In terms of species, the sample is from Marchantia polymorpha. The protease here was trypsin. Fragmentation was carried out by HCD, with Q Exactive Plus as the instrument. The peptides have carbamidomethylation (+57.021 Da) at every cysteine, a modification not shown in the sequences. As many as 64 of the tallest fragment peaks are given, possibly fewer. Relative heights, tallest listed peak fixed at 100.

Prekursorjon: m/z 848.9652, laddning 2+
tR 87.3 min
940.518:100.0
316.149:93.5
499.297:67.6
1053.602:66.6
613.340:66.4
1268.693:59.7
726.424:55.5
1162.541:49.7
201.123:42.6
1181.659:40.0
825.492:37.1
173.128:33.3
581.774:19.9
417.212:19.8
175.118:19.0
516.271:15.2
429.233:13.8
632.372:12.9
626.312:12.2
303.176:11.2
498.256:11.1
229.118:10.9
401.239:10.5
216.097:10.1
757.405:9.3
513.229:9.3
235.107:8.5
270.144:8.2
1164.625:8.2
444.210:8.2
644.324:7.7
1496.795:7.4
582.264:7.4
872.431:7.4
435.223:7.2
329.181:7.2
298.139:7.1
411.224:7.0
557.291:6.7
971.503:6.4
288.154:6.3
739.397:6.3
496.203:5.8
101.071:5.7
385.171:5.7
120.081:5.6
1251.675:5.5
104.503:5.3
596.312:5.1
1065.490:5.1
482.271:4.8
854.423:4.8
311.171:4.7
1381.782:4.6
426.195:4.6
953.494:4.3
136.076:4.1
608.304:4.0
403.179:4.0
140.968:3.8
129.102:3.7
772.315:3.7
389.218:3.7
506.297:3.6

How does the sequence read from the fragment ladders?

The neutral mass of the precursor (m/z 848.9652, 2+) is 1695.916 Da.

y ladder, starting at 19.018 for water plus a proton, read from the C-terminus:
y1 175.118: +156.100 = R
y2 303.176: +128.058 = Q
y4 499.297: +196.121 = a gap that fits P + V (order open)
y5 613.340: +114.043 = N
y6 726.424: +113.084 = L/I
y7 825.492: +99.068 = V
y8 940.518: +115.026 = D
y9 1053.602: +113.084 = L/I
y10 1181.659: +128.057 = Q
y11 1268.693: +87.034 = S
y12 1381.782: +113.089 = L/I
y13 1496.795: +115.013 = D
From the final y ion to the whole peptide (MH+): 200.13 = a gap that fits L/I + S, or T + V (order open)

b series (read from the N-terminus; start 1.007, a proton):
b2 201.123: +200.116 = a gap that fits L/I + S, or T + V (order open)
b3 316.149: +115.026 = D
b4 429.233: +113.084 = L/I
b6 644.324: +215.091 = a gap that fits N + T, or Q + S (order open)
b7 757.405: +113.081 = L/I
b8 872.431: +115.026 = D
b9 971.503: +99.072 = V

That gives [gap 200.116]DLSQLDVLN[gap 196.121]QR; these steps do not settle the rest. L is written for L/I.

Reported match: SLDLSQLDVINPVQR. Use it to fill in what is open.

SL weighs 200.116, for the gap of 200.116.
PV weighs 196.121, for the gap of 196.121.
Peptide mass: 1695.916 Da (calculated).

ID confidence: secure
Fragment matches:
* 101.071 = immonium Q
* 173.128 = a2
* 175.118 = y1
* 201.123 = b2
* 216.097 = int(SQ)
* 229.118 = int(LD)
* 288.154 = a3
* 298.139 = b3-H2O
* 303.176 = y2
* 311.171 = int(NPV)
* 316.149 = b3
* 329.181 = int(LSQ)
* 401.239 = a4
* 411.224 = b4-H2O
* 429.233 = b4
* 444.210 = int(DLSQ)
* 482.271 = y4-NH3
* 498.256 = b5-H2O
* 499.297 = y4
* 596.312 = y5-NH3
* 613.340 = y5
* 626.312 = b6-H2O
* 644.324 = b6
* 726.424 = y6
* 739.397 = b7-H2O
* 757.405 = b7
* 825.492 = y7
* 854.423 = b8-H2O
* 872.431 = b8
* 940.518 = y8
* 953.494 = b9-H2O
* 971.503 = b9
* 1053.602 = y9
* 1164.625 = y10-NH3
* 1181.659 = y10
* 1251.675 = y11-NH3
* 1268.693 = y11
* 1381.782 = y12
* 1496.795 = y13